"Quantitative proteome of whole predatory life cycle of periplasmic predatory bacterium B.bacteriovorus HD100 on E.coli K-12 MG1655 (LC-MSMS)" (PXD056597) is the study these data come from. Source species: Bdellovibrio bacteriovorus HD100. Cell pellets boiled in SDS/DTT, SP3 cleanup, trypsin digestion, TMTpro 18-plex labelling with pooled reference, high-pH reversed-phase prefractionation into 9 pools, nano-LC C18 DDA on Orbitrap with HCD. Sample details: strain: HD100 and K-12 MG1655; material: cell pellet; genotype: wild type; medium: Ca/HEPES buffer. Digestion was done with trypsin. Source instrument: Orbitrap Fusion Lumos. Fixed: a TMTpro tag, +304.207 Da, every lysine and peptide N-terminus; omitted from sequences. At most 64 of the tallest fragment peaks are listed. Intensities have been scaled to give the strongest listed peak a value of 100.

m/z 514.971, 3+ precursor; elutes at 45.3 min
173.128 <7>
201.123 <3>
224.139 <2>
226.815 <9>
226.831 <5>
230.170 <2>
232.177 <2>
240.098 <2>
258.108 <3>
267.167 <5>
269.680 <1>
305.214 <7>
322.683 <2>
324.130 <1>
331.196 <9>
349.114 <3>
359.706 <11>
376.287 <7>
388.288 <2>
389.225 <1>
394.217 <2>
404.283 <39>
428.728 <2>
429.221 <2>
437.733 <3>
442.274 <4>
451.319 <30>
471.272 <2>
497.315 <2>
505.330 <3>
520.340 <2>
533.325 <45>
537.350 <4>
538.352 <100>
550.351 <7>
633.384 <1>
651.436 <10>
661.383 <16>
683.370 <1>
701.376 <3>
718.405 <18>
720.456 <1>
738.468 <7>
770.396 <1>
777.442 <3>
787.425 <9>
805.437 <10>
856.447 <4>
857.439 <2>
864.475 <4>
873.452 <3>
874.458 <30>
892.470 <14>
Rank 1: VEQGSSISK (confidence 0.99)
PTMs: only the fixed ones
Intensity explained: 80%
Bond coverage: 8 of 8
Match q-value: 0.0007
Protein's organism: Bdellovibrio bacteriovorus
Neutral mass: 1541.891 Da
Annotated peaks:
173.128 <7> int. SI-CO
201.123 <3> int. SI
224.139 <2> unknown
226.815 <9> unknown
226.831 <5> unknown
230.170 <2> unknown
232.177 <2> unknown
240.098 <2> int. EQ-H2O
258.108 <3> int. EQ
267.167 <5> unknown
269.680 <1> y2^2
305.214 <7> cleaved tag
322.683 <2> unknown
324.130 <1> unknown
331.196 <9> unknown
349.114 <3> unknown
359.706 <11> unknown
376.287 <7> a1
388.288 <2> unknown
389.225 <1> unknown
394.217 <2> unknown
404.283 <39> b1
428.728 <2> unknown
429.221 <2> unknown
437.733 <3> unknown
442.274 <4> unknown
451.319 <30> y1
471.272 <2> unknown
497.315 <2> unknown
505.330 <3> a2
520.340 <2> y2-H2O
533.325 <45> b2
537.350 <4> unknown
538.352 <100> y2
550.351 <7> unknown
633.384 <1> a3
651.436 <10> y3
661.383 <16> b3
683.370 <1> unknown
701.376 <3> b4-NH3
718.405 <18> b4
720.456 <1> y4-H2O
738.468 <7> y4
770.396 <1> unknown
777.442 <3> a5
787.425 <9> b5-H2O
805.437 <10> b5
856.447 <4> unknown
857.439 <2> unknown
864.475 <4> a6
873.452 <3> unknown
874.458 <30> b6-H2O
892.470 <14> b6